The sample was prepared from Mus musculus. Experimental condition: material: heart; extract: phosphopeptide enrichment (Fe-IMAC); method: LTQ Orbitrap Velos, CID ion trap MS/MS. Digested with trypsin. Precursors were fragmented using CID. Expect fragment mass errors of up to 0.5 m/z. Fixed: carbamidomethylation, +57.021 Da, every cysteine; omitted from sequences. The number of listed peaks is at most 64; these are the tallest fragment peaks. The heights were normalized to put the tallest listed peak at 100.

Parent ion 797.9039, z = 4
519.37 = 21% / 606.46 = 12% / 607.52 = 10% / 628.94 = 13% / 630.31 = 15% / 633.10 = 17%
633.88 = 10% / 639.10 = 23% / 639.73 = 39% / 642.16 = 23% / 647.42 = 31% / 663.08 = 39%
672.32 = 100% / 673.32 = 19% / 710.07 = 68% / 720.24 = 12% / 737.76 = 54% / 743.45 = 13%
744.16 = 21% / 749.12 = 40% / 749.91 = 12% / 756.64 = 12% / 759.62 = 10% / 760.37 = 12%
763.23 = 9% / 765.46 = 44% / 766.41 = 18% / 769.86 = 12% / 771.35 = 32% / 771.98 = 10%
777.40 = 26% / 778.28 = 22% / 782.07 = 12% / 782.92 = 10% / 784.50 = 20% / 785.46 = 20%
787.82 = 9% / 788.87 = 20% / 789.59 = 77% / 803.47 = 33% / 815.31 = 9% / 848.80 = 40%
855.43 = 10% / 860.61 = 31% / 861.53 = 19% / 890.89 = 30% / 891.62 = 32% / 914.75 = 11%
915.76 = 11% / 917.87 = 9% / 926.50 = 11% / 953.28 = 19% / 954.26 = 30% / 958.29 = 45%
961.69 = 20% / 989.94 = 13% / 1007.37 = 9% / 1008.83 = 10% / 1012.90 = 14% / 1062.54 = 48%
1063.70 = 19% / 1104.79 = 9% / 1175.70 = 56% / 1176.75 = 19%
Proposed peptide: GPEENKEQAEVAGVKPNHVLTTGGVQADASR
Certainty: confident, 99%
Not ruled out: none close
Mods: none | Monoisotopic mass: 3187.5858 Da | Mass error: +0.2 ppm | Bond coverage: 10 of 30 | Protein's organism: Mus musculus | Neutral mass: 3187.586 Da
Ion assignments:
y5	519.37
b11++	606.46
y6	647.42
b19+++	672.32
b20+++	710.07
y8	803.47
y9	860.61
y9 iso1	861.53
y19++	954.26
b18++	958.29
y10	961.69
y11	1062.54
y11 iso1	1063.70
y12	1175.70
y12 iso1	1176.75